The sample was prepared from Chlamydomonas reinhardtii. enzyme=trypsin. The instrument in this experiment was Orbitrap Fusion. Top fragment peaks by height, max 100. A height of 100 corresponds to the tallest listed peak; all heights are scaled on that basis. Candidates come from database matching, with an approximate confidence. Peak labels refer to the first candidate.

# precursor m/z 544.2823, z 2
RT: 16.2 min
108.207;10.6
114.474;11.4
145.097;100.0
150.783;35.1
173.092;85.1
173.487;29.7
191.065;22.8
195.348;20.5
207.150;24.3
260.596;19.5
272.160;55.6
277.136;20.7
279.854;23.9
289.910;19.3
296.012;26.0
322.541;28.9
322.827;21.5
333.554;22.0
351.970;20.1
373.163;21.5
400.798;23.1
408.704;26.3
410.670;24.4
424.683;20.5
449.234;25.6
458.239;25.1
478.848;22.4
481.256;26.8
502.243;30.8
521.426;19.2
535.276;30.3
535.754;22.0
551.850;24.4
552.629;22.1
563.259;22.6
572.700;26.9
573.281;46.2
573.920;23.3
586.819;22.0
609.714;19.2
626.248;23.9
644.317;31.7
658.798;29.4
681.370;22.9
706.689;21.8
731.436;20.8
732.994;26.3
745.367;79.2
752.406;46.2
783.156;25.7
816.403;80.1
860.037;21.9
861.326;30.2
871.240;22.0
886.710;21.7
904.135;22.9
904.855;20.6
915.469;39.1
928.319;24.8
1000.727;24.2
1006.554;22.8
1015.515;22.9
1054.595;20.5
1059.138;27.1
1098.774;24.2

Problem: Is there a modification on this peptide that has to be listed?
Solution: Yes, it carries oxidation on M9.

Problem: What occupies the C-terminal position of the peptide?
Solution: K (lysine).

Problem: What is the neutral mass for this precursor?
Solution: Neutral mass = 2 × (m/z − 1.00728) = 1086.550 Da.

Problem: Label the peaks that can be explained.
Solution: a2 = 145.10, b2 = 173.09, b3 = 272.16, y8++ = 408.70, y9-H2O++ = 449.23, y9++ = 458.24, y4 = 502.24, precursor-H2O++ = 535.28, y5 = 573.28, y6 = 644.32, y7-CH4SO = 681.37, y7 = 745.37, y8-CH4SO = 752.41, y8 = 816.40, y9 = 915.47

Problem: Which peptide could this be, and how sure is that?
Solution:
- TAVATAAHM(ox)AK, firm, 99%

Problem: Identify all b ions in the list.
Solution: b2 and b3.

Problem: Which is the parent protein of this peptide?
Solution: UspA domain-containing protein (CHLRE_15g638400v5, A0A2K3CWT8), residues 67 to 77.

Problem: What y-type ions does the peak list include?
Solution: y4, y5, y6, y7, y8 and y9.

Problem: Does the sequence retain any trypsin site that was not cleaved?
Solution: No.